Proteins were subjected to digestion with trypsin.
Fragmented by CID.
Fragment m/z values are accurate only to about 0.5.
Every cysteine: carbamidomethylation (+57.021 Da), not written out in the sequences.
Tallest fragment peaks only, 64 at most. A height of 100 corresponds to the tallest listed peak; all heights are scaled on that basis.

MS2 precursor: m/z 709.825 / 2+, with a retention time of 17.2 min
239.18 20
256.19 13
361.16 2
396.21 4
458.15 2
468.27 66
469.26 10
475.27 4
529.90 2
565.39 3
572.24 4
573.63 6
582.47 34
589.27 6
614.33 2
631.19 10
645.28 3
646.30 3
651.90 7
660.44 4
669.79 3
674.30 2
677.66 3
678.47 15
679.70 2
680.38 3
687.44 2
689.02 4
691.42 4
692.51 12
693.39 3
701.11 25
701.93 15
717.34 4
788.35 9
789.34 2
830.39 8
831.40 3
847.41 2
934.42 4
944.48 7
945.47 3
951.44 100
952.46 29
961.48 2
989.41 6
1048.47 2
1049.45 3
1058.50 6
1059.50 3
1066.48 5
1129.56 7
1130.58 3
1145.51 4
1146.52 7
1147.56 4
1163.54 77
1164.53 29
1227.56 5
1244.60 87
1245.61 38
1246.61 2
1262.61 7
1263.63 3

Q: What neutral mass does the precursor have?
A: It is 1417.635 Da, since (m/z − 1.00728) × 2 gives that value.

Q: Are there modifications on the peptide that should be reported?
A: Yes: dioxidation on M5.

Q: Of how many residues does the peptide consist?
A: Its length is 12 residues.

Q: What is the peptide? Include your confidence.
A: VRPDM(diox)AQNNADR [strong]

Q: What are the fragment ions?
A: [(239.18, "b(2)-NH3"), (256.19, "b(2)"), (361.16, "y(3)"), (458.15, "y(4)-NH3"), (468.27, "b(4)"), (469.26, "b(4) isotope"), (475.27, "y(4)"), (572.24, "y(5)-NH3"), (582.47, "y(10)²⁺"), (589.27, "y(5)"), (614.33, "b(5)-NH3"), (631.19, "b(5)"), (660.44, "y(11)²⁺"), (674.30, "a(6)"), (701.11, "parent-H2O²⁺"), (717.34, "y(6)"), (788.35, "y(7)"), (789.34, "y(7) isotope"), (830.39, "b(7)"), (831.40, "b(7) isotope"), (934.42, "y(8)-NH3"), (944.48, "b(8)"), (945.47, "b(8) isotope"), (951.44, "y(8)"), (952.46, "y(8) isotope"), (1048.47, "y(9)-H2O"), (1049.45, "y(9)-NH3"), (1058.50, "b(9)"), (1059.50, "b(9) isotope"), (1066.48, "y(9)"), (1129.56, "b(10)"), (1130.58, "b(10) isotope"), (1145.51, "y(10)-H2O"), (1146.52, "y(10)-NH3"), (1147.56, "y(10)-NH3 isotope"), (1163.54, "y(10)"), (1164.53, "y(10) isotope"), (1227.56, "b(11)-NH3"), (1244.60, "b(11)"), (1245.61, "b(11) isotope")]

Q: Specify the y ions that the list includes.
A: y3, y4, y5, y6, y7, y8, y9, y10 and y11.

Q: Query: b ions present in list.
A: b2, b4, b5, b7, b8, b9, b10 and b11.